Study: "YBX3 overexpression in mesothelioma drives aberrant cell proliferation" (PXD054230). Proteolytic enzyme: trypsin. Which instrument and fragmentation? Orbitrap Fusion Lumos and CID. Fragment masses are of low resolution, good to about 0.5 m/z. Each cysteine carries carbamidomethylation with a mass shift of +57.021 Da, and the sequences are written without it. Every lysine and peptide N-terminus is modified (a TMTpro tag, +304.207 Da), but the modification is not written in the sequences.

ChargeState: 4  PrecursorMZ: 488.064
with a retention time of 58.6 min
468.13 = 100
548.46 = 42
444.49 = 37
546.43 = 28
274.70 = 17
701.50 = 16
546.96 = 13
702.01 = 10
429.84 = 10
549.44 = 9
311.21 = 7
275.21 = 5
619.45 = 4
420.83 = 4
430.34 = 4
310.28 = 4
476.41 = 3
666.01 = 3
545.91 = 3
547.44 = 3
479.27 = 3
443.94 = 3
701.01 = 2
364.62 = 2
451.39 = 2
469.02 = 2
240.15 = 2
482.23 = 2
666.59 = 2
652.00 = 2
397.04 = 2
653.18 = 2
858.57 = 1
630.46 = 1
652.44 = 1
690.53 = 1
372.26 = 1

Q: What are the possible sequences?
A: SPAVKPAAAPK (confidence 0.99)

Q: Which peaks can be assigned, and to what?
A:
274.70 → y2²⁺
310.28 → y3²⁺
429.84 → y6²⁺
451.39 → y1
546.43 → b5²⁺
548.46 → y2
549.44 → y2 iso1
619.45 → y3
666.01 → b8²⁺
701.50 → b9²⁺
858.57 → y6

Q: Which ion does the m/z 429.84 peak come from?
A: The peak at m/z 429.84 belongs to y6²⁺, i.e. the last 6 residues (PAAAPK), charge 2+.

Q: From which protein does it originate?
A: Nucleolar and coiled-body phosphoprotein 1 (NOLC1, Q14978), residues 397 to 407.

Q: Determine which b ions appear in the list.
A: b5, b8 and b9.